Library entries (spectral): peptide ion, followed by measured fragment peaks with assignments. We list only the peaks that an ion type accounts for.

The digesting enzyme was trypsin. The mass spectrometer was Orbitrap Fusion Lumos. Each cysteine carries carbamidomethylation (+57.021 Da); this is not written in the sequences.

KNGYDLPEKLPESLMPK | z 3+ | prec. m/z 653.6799
129.102 (58) y1-18,
147.113 (6) y1,
199.107 (5) internal PE-28,
226.118 (4) b2-17,
226.154 (8) y2-18,
227.102 (17) internal PE,
244.165 (46) y2,
296.121 (5) internal PES-18,
314.133 (7) internal PES,
336.117 (4) internal GYD,
337.185 (4) internal PEK-18,
355.197 (15) internal PEK,
375.204 (8) y3,
427.217 (12) internal LPES,
450.161 (6) internal NGYD,
468.281 (5) internal LPEK,
558.256 (13) internal PESLM,
561.234 (4) b5-17,
575.320 (9) y5,
578.254 (14) b5,
663.342 (6) a6,
673.333 (4) b6-18,
674.313 (9) b6-17,
691.337 (33) b6,
704.367 (5) y6,
801.415 (100) y7,
898.454 (6) b16-17(2+),
900.406 (3) b8-17,
914.498 (17) y8,
917.434 (23) b8,
1042.597 (7) y9,
1045.532 (7) b9,
1130.620 (4) a10,
1140.598 (16) b10-18,
1158.616 (13) b10,
1171.619 (4) y10,
1268.696 (19) y11,
1715.872 (6) b15,
1830.933 (16) y16,
1959.014 (9) p
How sure: 0.99